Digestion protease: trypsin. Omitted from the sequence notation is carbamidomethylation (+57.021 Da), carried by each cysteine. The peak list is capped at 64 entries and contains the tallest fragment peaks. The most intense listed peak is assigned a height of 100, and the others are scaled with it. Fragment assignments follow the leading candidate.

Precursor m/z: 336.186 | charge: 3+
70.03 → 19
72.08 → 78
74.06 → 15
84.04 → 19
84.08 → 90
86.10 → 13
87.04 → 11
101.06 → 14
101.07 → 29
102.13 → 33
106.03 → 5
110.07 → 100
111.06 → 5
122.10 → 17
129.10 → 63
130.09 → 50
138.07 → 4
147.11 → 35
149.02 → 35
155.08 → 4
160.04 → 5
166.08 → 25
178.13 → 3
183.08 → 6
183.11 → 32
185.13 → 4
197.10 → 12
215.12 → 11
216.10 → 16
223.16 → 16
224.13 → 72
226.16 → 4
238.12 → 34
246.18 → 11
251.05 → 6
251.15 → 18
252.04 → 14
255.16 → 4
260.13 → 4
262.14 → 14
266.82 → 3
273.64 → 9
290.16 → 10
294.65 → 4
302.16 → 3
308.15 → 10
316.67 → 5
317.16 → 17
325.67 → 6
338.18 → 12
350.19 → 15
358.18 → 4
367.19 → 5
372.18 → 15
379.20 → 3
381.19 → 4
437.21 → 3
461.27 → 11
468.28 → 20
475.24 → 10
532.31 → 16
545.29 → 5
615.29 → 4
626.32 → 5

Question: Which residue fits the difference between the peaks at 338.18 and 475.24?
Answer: They sit 137.06 apart, and that matches histidine (H) (residue mass 137.06).

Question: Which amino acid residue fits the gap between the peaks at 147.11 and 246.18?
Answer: The gap is 99.07, which matches valine (V), residue mass 99.07.

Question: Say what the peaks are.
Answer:
ion	m/z
immonium V	72.08
y1^2	74.06
immonium Q-NH3	84.04
immonium K-NH3	84.08
immonium L/I	86.10
immonium Q	101.07
immonium H	110.07
y1-H2O	129.10
y1-NH3	130.09
y1	147.11
internal-SQ	216.10
a2	223.16
b4^2	238.12
y2	246.18
b2	251.15
b5^2	273.64
b6-H2O^2	308.15
b6^2	317.16
b3	338.18
b7-H2O^2	372.18
b7^2	381.19
y4	461.27
b4	475.24
y5	532.31
b6-H2O	615.29

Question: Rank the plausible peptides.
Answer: HISHASQVK
Estimated confidence: confident, 99%